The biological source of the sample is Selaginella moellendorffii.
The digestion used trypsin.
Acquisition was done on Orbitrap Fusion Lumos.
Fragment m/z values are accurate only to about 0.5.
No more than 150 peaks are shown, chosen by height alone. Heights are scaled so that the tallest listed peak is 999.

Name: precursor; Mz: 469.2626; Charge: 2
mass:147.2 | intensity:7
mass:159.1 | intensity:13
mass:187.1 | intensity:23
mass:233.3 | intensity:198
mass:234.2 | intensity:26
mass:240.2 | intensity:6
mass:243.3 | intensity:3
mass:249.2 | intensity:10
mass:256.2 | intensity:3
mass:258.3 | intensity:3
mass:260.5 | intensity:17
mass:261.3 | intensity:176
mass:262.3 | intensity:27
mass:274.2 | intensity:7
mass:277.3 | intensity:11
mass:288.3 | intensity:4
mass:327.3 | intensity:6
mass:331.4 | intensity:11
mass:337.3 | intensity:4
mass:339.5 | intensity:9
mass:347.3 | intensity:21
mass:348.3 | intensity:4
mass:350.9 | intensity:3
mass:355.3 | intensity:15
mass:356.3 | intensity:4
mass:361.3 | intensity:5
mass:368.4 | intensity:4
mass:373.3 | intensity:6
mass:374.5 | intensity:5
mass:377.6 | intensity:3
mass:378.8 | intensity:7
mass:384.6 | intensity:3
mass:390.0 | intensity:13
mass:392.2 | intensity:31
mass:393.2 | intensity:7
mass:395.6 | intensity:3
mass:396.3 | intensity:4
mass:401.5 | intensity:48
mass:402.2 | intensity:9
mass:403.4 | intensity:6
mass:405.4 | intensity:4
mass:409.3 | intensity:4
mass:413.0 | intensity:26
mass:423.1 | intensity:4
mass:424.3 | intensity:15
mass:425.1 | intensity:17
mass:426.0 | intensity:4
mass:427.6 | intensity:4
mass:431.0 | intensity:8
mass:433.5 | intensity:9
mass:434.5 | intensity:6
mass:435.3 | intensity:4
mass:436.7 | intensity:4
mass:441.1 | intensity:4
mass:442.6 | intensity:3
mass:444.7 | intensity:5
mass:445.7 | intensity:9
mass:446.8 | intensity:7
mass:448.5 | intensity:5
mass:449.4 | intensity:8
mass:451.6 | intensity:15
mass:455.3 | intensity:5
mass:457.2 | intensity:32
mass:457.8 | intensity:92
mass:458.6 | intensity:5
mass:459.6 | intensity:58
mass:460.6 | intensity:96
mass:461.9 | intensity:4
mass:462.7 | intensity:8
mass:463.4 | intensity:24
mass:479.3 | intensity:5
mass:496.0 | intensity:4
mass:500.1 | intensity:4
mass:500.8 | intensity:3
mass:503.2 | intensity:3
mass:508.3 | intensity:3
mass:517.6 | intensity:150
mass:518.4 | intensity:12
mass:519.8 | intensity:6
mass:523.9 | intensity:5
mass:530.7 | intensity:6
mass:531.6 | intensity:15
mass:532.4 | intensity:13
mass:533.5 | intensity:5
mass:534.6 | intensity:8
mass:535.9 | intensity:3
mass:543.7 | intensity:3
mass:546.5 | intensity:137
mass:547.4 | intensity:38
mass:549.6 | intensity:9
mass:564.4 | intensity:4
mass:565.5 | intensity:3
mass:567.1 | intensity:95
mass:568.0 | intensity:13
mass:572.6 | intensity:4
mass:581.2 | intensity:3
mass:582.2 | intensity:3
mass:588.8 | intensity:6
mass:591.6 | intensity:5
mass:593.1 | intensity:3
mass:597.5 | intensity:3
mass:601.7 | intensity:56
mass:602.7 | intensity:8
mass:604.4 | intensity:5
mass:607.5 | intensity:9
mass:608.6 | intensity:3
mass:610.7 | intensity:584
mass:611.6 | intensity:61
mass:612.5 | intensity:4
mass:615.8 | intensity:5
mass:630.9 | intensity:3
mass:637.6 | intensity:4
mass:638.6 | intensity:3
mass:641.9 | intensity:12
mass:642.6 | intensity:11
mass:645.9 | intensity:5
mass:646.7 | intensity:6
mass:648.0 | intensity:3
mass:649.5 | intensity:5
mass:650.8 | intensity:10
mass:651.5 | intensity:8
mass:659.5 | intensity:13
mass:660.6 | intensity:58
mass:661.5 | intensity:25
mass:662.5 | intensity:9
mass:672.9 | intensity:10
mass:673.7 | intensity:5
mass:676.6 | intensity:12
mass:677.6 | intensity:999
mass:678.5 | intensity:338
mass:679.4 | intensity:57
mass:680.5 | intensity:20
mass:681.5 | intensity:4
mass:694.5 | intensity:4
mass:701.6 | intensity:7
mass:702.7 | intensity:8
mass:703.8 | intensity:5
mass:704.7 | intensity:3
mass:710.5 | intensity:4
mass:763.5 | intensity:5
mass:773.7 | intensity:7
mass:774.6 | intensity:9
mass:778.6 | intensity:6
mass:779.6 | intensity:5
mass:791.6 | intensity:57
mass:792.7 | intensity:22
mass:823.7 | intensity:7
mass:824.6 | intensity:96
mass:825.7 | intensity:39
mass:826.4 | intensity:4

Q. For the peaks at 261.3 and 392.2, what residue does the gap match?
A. The step is 130.9; methionine (M) has residue mass 131.0 and matches it.

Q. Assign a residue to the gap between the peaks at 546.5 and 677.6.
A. The gap equals 131.1 and corresponds to methionine (M), which has a residue mass of 131.0.

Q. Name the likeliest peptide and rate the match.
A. LFMSQALK (firm)

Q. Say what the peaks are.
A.
546.5  y5
677.6  y6
824.6  y7
413.0  y7++
261.3  b2
392.2  b3
791.6  b7
233.3  a2
460.6  precursor-H2O++
393.2  b3 isotope
547.4  y5 isotope
792.7  b7 isotope
825.7  y7 isotope